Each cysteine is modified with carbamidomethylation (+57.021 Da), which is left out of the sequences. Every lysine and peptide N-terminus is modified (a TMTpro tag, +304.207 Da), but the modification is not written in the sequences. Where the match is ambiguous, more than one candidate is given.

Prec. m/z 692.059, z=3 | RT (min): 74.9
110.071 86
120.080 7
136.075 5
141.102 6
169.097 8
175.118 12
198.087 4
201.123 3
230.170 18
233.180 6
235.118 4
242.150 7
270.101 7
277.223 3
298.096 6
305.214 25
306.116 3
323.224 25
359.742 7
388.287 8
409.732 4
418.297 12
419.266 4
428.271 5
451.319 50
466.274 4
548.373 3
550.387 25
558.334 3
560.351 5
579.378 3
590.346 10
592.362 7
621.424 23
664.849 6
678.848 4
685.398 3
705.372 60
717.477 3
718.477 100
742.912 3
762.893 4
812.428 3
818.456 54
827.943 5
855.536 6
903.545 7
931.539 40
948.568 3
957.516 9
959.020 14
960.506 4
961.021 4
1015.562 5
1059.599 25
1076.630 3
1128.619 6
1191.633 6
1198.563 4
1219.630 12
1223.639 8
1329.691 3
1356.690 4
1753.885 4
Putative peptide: LGDDLLQCHPAVK
ID confidence: very strong
Modifications: only the fixed ones; Monoisotopic mass: 2073.1538 Da; Intensity explained: 75%; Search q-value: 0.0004; Protein: Vitamin K-dependent protein C (PROC, P04070); Residues: 168-180; Taxon: Homo sapiens; Neutral mass: 2073.155 Da; Order not fixed by the main ion series: G2-D3
Interpreted peaks:
110.07 imm(H)
141.10 internal-PA-CO
169.10 internal-PA
235.12 internal-HP
242.15 internal-LQ
270.10 internal-CH-CO
298.10 internal-CH
305.21 whole tag
359.74 y4²⁺
418.30 b1
428.27 y5²⁺
451.32 y1
550.39 y2
590.35 b3
621.42 y3
678.85 b9²⁺
685.40 y9²⁺
705.37 b4
718.48 y4
742.91 y10²⁺
762.89 b11²⁺
812.43 b12²⁺
818.46 b5
855.54 y5
903.55 a6
931.54 b6
1015.56 y6
1059.60 b7
1191.63 a8
1219.63 b8
1356.69 b9

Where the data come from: The biological source of the sample is Homo sapiens. Digested with trypsin. MS instrument: Orbitrap Exploris 480 | fragmentation: HCD.